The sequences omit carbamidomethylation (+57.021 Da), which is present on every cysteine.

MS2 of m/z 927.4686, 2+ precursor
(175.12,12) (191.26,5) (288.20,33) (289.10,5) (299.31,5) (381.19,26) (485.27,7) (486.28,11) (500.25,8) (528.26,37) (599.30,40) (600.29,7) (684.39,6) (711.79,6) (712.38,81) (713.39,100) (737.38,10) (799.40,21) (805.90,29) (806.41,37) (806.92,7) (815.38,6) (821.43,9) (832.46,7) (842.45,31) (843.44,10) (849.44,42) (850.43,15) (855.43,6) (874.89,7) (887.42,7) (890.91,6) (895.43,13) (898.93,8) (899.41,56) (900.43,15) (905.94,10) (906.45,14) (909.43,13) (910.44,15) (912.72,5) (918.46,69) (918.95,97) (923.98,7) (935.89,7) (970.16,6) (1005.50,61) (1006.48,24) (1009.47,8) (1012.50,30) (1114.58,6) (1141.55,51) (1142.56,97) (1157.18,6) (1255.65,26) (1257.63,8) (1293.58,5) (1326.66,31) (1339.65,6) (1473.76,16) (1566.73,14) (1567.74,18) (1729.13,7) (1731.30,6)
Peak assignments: 713.39 (y7) | 918.95 (precursor-17^2) | 1142.56 (y10) | 712.38 (b7) | 918.46 (precursor-18^2) | 1005.50 (y9) | 1141.55 (b10) | 849.44 (b8) | 599.30 (b6) | 528.26 (b5) | 806.41 (y14^2 M+1) | 288.20 (y2) | 842.45 (y8) | 1326.66 (y12) | 1012.50 (b9) | 805.90 (y14^2) | 381.19 (b4) | 1255.65 (y11) | 1567.74 (b15 M+1) | 1473.76 (y13) | 1566.73 (b15) | 175.12 (y1) | 737.38 (y13^2)
Ranked matches: {"GSVHFALHYEPGAAELR": 0.99}
Molecular formula: C84H124N24O24 | Error: +0.3 ppm | Residues the ladder does not order: G1-V3, P11-E15

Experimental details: Conditions of this sample: run type: standard. Fragmentation technique: HCD. Origin: chemical peptide synthesis.